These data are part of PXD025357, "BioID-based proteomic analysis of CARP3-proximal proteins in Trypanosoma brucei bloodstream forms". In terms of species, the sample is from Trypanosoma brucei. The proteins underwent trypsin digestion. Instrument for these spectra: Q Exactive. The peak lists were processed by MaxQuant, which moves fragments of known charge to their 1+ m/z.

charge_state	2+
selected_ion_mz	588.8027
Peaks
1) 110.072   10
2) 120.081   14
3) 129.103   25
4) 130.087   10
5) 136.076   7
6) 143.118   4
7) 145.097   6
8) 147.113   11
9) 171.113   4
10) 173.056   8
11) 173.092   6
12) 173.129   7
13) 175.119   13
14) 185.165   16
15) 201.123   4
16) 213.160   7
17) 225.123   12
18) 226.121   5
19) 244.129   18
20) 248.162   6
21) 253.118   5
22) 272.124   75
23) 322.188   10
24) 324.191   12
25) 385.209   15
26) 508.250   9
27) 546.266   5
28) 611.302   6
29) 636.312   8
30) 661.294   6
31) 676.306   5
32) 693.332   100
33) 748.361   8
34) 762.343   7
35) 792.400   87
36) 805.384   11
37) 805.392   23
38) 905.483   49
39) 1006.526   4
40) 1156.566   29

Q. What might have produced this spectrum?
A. DGVIVGQGEFR (confidence 99%)

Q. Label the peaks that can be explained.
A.
y1 175.119
y2 322.188
y4 508.250
y5 636.312
y6 693.332
y7 792.400
y8 905.483
b2 173.056
b3 272.124
b4 385.209
y6-NH3 676.306
a3 244.129
int. VI-CO 185.165
int. VI 213.160
imm(F) 120.081

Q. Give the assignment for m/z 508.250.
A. m/z 508.250 is y4: the last 4 residues (GEFR), charge 1+.

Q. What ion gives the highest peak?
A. The ion y6 accounts for m/z 693.332: the last 6 residues (GQGEFR), charge 1+.